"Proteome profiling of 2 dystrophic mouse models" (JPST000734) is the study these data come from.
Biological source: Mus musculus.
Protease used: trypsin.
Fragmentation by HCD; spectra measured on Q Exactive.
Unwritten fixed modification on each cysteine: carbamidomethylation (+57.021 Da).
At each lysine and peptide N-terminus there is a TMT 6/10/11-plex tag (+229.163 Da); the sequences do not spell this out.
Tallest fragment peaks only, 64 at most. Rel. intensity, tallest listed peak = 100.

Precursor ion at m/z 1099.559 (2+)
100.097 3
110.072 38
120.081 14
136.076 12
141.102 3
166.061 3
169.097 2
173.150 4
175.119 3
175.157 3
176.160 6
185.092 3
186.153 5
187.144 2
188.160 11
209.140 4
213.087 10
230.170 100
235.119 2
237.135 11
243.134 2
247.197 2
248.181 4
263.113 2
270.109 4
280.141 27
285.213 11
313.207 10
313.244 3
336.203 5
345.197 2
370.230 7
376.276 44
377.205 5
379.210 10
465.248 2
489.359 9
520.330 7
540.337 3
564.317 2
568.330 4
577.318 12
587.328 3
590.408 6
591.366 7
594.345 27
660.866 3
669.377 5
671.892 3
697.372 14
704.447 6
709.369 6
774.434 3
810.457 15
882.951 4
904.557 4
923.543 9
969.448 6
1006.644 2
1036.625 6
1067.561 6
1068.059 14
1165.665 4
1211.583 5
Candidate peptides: {"M(ox)GPTELLIEMEDW(diox)K": "good"}
Modified residues: oxidation on M1 and dioxidation on W13 | Molecular formula: C91[13C]8H158N18[15N]2O31S2 | Calculated mass: 2197.1052 Da | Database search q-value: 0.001 | Protein: Fibrinogen beta chain (Fgb, Q8K0E8) | Taxon: Mus musculus | Neutral mass: 2197.103 Da | Residues whose order the peaks leave open: P3-L7, I8-E9, M10-E11
Peak annotations:
y1: 376.276
y2: 594.345
y3: 709.369
y5: 969.448
y7: 1211.583
y12²⁺: 882.951
b1: 377.205
y2-NH3: 577.318
b2-CH4SO: 370.230
b4-CH4SO: 568.330
b5-CH4SO: 697.372
b6-CH4SO: 810.457
b7-CH4SO: 923.543
b8-CH4SO: 1036.625
b9-CH4SO: 1165.665
precursor-CH4SO²⁺: 1067.561
tag ion: 230.170
precursor-CH4SO²⁺ 13C: 1068.059